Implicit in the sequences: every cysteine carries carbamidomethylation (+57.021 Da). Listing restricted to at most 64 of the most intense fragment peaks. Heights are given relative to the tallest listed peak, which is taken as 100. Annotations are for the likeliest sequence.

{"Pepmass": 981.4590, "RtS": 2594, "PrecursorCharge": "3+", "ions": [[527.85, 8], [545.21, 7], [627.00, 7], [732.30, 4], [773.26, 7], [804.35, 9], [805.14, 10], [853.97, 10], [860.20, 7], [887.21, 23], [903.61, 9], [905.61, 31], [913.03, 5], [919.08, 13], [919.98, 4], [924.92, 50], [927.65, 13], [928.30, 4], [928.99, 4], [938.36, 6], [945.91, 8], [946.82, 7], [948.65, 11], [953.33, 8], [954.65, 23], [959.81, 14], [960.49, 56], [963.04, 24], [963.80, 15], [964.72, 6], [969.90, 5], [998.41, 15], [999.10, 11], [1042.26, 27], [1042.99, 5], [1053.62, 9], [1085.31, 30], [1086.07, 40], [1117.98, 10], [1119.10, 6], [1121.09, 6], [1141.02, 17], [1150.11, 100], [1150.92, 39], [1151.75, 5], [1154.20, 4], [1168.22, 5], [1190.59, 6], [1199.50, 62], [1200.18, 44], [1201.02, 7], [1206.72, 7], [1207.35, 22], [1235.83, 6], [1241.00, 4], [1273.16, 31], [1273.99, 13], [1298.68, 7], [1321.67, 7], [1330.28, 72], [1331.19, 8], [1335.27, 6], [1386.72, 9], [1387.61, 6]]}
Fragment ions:
1330.28: y24++ or b25++
924.92: y25+++
1273.16: y23++
1042.26: b19++
887.21: y24+++
948.65: y26+++
853.97: y15++
1386.72: y25++
804.35: y14++
945.91: y17-H2O++
732.30: y6+
Match: VAINM[+31.9898]VESSAAMVNEEDM[+15.9949]LGALMFGHK, probability 20% / VAINMVESSAAM[+31.9898]VNEEDM[+15.9949]LGALMFGHK, probability 10%

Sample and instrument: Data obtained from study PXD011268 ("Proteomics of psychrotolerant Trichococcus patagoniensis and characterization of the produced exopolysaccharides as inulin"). Biological source: Trichococcus patagoniensis. The sample: strain: DSM 18806T; material: cells; treatment: growth at 0 °C; extract: French press lysate, in-gel tryptic digest; fraction: gel slice b. enzyme=trypsin. For these measurements the instrument was LTQ Orbitrap and fragmentation was done by CID. Fragment masses are of low resolution, good to about 0.5 m/z.